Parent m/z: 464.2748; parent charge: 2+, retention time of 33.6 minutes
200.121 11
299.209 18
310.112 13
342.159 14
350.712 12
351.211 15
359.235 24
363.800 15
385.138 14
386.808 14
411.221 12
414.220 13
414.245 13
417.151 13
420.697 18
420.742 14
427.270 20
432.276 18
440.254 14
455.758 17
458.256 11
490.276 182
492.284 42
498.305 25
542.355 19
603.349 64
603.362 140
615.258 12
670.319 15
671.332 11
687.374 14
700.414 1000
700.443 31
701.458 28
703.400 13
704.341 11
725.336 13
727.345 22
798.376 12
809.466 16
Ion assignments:
ion	m/z
y_6++	350.712
y_3+	359.235
parent-NH3++	455.758
y_4+	490.276
y_5+	603.362
y_6+	700.414
Proposed sequence: QVPLMLAR
Assignment confidence: 95%
Molecular formula: C41H74N12O10S; Calculated mass: 926.5372 Da; Matched intensity: 69%; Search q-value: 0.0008; From protein: Glycine--tRNA ligase alpha subunit (glyQ, B8H516); Protein's organism: Caulobacter vibrioides

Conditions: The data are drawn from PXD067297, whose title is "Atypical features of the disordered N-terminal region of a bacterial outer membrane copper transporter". Biological source: Caulobacter vibrioides NA1000. Conditions of this sample: strain: NA1000; medium: PYE. Digestion was done with trypsin. MS used: timsTOF Pro.